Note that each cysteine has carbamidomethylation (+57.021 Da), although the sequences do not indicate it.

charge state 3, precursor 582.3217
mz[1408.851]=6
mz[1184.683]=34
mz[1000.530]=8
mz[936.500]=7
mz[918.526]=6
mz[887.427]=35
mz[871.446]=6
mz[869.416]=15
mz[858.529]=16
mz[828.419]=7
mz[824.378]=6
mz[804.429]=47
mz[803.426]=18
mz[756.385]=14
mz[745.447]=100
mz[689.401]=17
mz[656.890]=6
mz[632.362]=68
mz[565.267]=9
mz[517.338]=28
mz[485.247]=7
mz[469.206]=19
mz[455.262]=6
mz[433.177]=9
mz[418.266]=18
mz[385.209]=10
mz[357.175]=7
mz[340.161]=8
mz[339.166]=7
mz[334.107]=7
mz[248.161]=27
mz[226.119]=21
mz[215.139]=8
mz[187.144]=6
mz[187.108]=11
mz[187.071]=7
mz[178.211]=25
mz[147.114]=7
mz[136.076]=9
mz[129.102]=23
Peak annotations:
ion	m/z
y1 +K	147.114
y2 +T	248.161
y4 +GI	418.266
y5 +V	517.338
y6 +D	632.362
y7 +I	745.447
y8 +I	858.529
y12	1184.683
y13++ +K	656.890
b2 +AN[Deamidated]	187.071
b3 +M[Oxidation]	334.107
b4 +V	433.177
b9	887.427
b10 +I	1000.530
y1-H2O	129.102
b9-H2O	869.416
int. TI-CO	187.144
int. TI	215.139
int. PGA	226.119
int. IDVG	385.209
Proposed sequence: AN[Deamidated]M[Oxidation]VKPGATIIDVGITK - near certain
Monoisotopic mass: 1743.9441 Da; Precursor mass error: -0.5 ppm; Explained intensity: 65%; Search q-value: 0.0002; Protein: methenyltetrahydrofolate cyclohydrolase (LOC113503426, A0A7E5WKH7); Position in protein: 261-277; Precursor neutral mass: 1743.943 Da

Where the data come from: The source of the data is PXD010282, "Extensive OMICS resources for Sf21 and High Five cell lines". Species in the dataset: Spodoptera frugiperda and Trichoplusia ni. Sample conditions: strain: High Five; material: cells; extract: tryptic peptides, high pH reversed-phase prefractionated; method: MaxQuant Andromeda peak list, HCD FTMS. The peptides come from proteins digested with trypsin. Processing: isotope clusters collapsed and converted to charge 1; other peaks left as measured.